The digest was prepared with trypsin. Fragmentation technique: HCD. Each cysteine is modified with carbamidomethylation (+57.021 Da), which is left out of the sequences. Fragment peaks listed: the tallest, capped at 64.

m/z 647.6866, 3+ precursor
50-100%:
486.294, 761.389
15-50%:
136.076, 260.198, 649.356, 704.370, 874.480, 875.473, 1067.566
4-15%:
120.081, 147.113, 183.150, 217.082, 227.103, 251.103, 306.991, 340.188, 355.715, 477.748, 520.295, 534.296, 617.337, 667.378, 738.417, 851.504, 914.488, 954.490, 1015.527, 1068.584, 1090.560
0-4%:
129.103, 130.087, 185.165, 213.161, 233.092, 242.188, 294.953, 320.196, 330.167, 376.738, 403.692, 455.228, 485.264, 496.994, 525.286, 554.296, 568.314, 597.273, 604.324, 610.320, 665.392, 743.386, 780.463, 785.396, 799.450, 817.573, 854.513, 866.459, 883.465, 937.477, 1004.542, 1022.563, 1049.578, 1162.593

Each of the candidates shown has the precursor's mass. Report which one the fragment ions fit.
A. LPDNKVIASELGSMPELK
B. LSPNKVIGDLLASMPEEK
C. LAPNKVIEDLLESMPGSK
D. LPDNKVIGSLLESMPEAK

A - LPDNKVIASELGSMPELK. Number of matched b and y ions: 15 for A, 4 for B, 2 for C and 5 for D.

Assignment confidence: near certain
Peak identities: {"147.113": "y1", "260.198": "y2", "486.294": "y4", "617.337": "y5", "704.370": "y6", "761.389": "y7", "874.480": "y8", "1090.560": "y10", "914.488": "y17++", "568.314": "b5", "667.378": "b6", "780.463": "b7", "851.504": "b8", "1067.566": "b10", "534.296": "b10++", "129.103": "y1-H2O", "130.087": "y1-NH3", "242.188": "y2-H2O", "743.386": "y7-H2O", "799.450": "y15-H2O++", "1049.578": "b10-H2O", "525.286": "b10-H2O++", "183.150": "a2", "185.165": "int. VI-CO", "213.161": "int. VI", "217.082": "int. SE", "227.103": "int. PE", "330.167": "int. SEL", "340.188": "int. PEL", "455.228": "int. PDNK", "554.296": "int. PDNKV"}